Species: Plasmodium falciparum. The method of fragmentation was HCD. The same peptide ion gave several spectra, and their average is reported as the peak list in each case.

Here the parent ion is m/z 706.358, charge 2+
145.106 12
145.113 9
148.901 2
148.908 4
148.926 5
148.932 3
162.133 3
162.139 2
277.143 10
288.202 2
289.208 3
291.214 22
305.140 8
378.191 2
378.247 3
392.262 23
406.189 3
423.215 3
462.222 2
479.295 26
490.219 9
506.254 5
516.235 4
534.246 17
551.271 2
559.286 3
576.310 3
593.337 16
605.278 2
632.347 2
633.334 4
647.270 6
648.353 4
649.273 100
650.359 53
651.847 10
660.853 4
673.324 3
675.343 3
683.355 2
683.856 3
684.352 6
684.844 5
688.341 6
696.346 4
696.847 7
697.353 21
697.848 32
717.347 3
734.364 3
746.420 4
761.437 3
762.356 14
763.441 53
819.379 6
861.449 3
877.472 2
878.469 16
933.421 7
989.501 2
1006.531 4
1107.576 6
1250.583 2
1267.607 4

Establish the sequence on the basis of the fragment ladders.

Taking the precursor at m/z 706.358 with its charge of 2+, we get a neutral mass of 1410.701 Da.

y ladder, read from the C-terminal end, beginning with water plus a proton (19.018):
y1 291.214: +272.196 = K(+144.10)
y2 392.262: +101.048 = T
y3 479.295: +87.033 = S
y4 593.337: +114.042 = N
y5 650.359: +57.022 = G
y6 763.441: +113.082 = L/I
y7 878.469: +115.028 = D
y8 1006.531: +128.062 = Q
y9 1107.576: +101.045 = T
From the last y ion up to MH+: 304.13 = a gap that may be C + G, after taking off the terminal +144.10 (this step gives no order)

Reading from the N-terminal end, the b series starts at a proton (1.007):
b ion 305.140: +304.133 = a gap that may be C + G, after taking off the terminal +144.10 (this step gives no order)
b ion 406.189: +101.049 = T
b ion 534.246: +128.057 = Q
b ion 649.273: +115.027 = D
b ion 762.356: +113.083 = L/I
b ion 819.379: +57.023 = G
b ion 933.421: +114.042 = N
Remaining mass between the last b ion and MH+ - H2O: 460.28 = a stretch of undetermined residues

These steps get as far as <304.133>TQDLGNSTK[iTRAQ4plex], leaving the gaps open. Mass does not tell L from I, so L stands for either.

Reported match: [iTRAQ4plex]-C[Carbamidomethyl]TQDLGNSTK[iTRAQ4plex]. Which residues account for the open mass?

The gap of 304.133 is [iTRAQ4plex]-C[Carbamidomethyl], calculated 304.133.
Total: 1410.702 Da calculated, 1410.701 Da from the precursor.

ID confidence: 99%
Peak labels: 145.11 is cleaved tag; 277.14 is a1; 291.21 is y1; 305.14 is b1; 378.19 is a2; 392.26 is y2; 406.19 is b2; 479.30 is y3; 506.25 is a3; 516.24 is b3-H2O; 534.25 is b3; 576.31 is y4-NH3; 593.34 is y4; 632.35 is y5-H2O; 633.33 is y5-NH3; 649.27 is b4; 650.36 is y5; 697.35 is parent-H2O++; 697.85 is parent-NH3++; 734.36 is a5; 746.42 is y6-NH3; 762.36 is b5; 763.44 is y6; 819.38 is b6; 861.45 is y7-NH3; 878.47 is y7; 933.42 is b7; 989.50 is y8-NH3; 1006.53 is y8; 1107.58 is y9